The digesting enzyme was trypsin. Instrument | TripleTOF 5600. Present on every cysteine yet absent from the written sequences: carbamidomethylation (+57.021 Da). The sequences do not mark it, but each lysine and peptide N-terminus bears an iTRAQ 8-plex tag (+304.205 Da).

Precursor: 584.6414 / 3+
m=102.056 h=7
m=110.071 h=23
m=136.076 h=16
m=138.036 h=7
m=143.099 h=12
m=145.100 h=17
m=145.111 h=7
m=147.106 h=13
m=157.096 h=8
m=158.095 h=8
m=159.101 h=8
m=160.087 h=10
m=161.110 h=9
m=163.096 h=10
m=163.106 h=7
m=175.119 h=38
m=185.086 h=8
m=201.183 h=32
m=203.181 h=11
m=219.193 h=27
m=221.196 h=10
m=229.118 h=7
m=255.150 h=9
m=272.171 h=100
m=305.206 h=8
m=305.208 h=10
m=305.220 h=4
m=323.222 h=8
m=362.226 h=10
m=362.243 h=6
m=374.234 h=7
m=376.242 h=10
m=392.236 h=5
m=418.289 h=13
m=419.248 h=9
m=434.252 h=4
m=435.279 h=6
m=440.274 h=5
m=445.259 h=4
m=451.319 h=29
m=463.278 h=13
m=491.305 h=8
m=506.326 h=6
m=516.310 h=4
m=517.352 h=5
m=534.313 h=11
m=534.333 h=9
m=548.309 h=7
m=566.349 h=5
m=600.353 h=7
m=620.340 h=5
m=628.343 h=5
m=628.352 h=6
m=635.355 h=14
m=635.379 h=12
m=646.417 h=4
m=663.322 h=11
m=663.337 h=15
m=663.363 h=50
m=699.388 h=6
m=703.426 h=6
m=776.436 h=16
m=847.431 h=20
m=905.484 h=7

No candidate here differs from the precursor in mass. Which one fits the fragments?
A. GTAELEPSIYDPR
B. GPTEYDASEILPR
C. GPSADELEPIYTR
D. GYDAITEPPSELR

A

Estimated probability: 0.99
Annotated peaks: 175.119 -> y1; 272.171 -> y2; 663.337 -> y5; 847.431 -> y7; 463.278 -> b2; 534.313 -> b3; 663.363 -> b4; 776.436 -> b5; 905.484 -> b6; 158.095 -> y1-NH3; 255.150 -> y2-NH3; 516.310 -> b3-H2O; 435.279 -> a2; 506.326 -> a3; 102.056 -> imm E; 136.076 -> imm Y